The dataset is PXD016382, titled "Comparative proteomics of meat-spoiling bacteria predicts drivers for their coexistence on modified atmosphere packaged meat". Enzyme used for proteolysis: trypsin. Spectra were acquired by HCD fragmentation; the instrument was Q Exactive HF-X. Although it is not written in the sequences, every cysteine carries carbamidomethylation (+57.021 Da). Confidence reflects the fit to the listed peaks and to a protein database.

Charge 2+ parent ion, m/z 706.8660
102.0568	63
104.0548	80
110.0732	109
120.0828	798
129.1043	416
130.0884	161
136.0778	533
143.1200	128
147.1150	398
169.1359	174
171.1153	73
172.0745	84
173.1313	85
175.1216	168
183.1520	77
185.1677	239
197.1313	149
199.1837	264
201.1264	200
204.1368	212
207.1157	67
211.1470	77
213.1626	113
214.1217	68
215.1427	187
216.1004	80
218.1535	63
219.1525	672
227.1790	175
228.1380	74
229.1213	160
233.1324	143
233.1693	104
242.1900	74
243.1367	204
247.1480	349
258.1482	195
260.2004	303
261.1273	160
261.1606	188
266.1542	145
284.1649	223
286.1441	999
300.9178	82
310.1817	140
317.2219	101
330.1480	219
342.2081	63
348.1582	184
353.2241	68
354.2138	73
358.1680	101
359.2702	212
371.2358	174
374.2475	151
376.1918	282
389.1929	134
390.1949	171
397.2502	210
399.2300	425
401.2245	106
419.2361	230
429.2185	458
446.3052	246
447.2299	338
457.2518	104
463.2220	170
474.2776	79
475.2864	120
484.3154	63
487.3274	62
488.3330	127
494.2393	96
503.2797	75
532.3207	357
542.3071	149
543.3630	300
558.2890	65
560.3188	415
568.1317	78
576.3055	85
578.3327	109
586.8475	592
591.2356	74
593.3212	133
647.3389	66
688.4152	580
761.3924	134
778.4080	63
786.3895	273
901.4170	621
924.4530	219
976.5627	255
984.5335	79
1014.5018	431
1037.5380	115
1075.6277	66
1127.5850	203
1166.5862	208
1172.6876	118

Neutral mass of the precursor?
Using (m/z − 1.00728) × 2, the mass is 1411.717 Da.

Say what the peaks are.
[(102.0568, "E immonium"), (120.0828, "F immonium"), (129.1043, "y1-H2O+"), (130.0884, "y1-NH3+"), (136.0778, "Y immonium"), (147.1150, "y1+"), (219.1525, "a2+"), (247.1480, "b2+"), (261.1606, "y2+"), (342.2081, "int(VEL)"), (376.1918, "b3+"), (463.2220, "y4+"), (558.2890, "y5-H2O+"), (576.3055, "y5+"), (647.3389, "y6+"), (761.3924, "y7+"), (924.4530, "y8+"), (1037.5380, "b9+"), (1166.5862, "y10+")]

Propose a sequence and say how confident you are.
FVELYNALSDNK
ID confidence: confident, 99%
Probable second peptide in the scan: GDILIDGGNTFYK, 2+, precursor 706.87. Ions: b3+ 286.1441, y2+ 310.1817, b4+ 399.2300, y3+ 457.2518, y7+ 786.3895, y8+ 901.4170, y9+ 1014.5018, y10+ 1127.5850